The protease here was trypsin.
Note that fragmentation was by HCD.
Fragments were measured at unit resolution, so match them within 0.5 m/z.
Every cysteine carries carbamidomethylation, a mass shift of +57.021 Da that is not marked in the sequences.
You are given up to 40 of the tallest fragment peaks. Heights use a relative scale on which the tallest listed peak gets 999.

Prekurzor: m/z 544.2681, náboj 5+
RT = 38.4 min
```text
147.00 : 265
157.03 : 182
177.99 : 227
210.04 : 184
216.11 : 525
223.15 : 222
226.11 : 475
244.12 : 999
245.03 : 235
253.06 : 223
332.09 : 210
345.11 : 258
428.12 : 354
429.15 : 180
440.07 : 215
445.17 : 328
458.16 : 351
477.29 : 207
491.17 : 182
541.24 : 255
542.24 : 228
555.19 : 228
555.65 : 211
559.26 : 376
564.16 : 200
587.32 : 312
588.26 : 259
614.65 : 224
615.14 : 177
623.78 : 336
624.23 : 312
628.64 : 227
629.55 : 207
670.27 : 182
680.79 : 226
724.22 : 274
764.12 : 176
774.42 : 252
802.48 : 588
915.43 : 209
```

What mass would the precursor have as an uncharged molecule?
2716.304 Da, which is the difference m/z − 1.00728 multiplied by 5.

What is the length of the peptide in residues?
24 residues long.

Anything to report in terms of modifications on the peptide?
No reportable modification.

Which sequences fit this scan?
{"KTSQLTDHSEETNSDELSKELTPK": 0.99}

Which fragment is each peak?
y1 = 147.00; y2 = 244.12; y3 = 345.11; y4 = 458.16; y5 = 587.32; y7 = 802.48; y8 = 915.43; y11 2+ = 623.78; y12 2+ = 680.79; b4 = 445.17; b4 2+ = 223.15; b7 = 774.42; b10 2+ = 564.16; y2-H2O = 226.11; b4-NH3 = 428.12; b12-H2O 2+ = 670.27

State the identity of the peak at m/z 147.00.
m/z 147.00 represents y1, namely the last residue (K), charge 1+.

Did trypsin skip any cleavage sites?
Cleavage did not occur after K1 and K19; the total is 2.

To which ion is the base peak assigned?
The m/z 244.12 peak is y2, meaning the last 2 residues (PK), charge 1+.